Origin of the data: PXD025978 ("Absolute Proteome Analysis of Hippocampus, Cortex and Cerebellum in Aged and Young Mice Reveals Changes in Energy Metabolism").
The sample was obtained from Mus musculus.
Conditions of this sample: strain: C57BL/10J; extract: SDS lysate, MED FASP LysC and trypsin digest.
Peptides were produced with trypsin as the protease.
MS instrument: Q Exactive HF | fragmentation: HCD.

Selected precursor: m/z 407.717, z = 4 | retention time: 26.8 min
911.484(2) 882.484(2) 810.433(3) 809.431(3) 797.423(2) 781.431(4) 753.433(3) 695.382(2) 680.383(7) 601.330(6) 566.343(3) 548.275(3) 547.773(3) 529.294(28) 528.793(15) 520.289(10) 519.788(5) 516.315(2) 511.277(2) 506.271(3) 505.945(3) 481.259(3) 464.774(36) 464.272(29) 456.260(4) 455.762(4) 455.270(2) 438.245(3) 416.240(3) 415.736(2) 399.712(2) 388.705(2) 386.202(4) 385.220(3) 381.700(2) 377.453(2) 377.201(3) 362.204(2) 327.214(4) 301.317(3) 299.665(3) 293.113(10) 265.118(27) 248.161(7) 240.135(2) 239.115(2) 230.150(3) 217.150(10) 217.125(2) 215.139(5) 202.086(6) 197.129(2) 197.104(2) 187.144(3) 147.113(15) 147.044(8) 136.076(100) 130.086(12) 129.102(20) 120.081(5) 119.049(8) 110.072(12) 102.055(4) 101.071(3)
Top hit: NARFHFTHTIQQK
ID confidence: 60%
Precursor neutral mass: 1626.839 Da
Fragment annotation:
911.484(2)[unassigned] 882.484(2)[unassigned] 810.433(3)[unassigned] 809.431(3)[unassigned] 797.423(2)[unassigned] 781.431(4)[unassigned] 753.433(3)[unassigned] 695.382(2)[unassigned] 680.383(7)[unassigned] 601.330(6)[unassigned] 566.343(3)[unassigned] 548.275(3)[b9-H2O++ iso1] 547.773(3)[b9-H2O++] 529.294(28)[unassigned] 528.793(15)[unassigned] 520.289(10)[unassigned] 519.788(5)[unassigned] 516.315(2)[y4+] 511.277(2)[unassigned] 506.271(3)[unassigned] 505.945(3)[unassigned] 481.259(3)[unassigned] 464.774(36)[unassigned] 464.272(29)[unassigned] 456.260(4)[unassigned] 455.762(4)[unassigned] 455.270(2)[unassigned] 438.245(3)[unassigned] 416.240(3)[unassigned] 415.736(2)[unassigned] 399.712(2)[unassigned] 388.705(2)[unassigned] 386.202(4)[y3-NH3+] 385.220(3)[y3-H2O+] 381.700(2)[unassigned] 377.453(2)[unassigned] 377.201(3)[unassigned] 362.204(2)[unassigned] 327.214(4)[unassigned] 301.317(3)[unassigned] 299.665(3)[unassigned] 293.113(10)[unassigned] 265.118(27)[unassigned] 248.161(7)[unassigned] 240.135(2)[unassigned] 239.115(2)[unassigned] 230.150(3)[unassigned] 217.150(10)[unassigned] 217.125(2)[unassigned] 215.139(5)[unassigned] 202.086(6)[unassigned] 197.129(2)[unassigned] 197.104(2)[unassigned] 187.144(3)[unassigned] 147.113(15)[y1+] 147.044(8)[unassigned] 136.076(100)[unassigned] 130.086(12)[y1-NH3+] 129.102(20)[y1-H2O+] 120.081(5)[imm(F)] 119.049(8)[unassigned] 110.072(12)[imm(H)] 102.055(4)[unassigned] 101.071(3)[imm(Q)]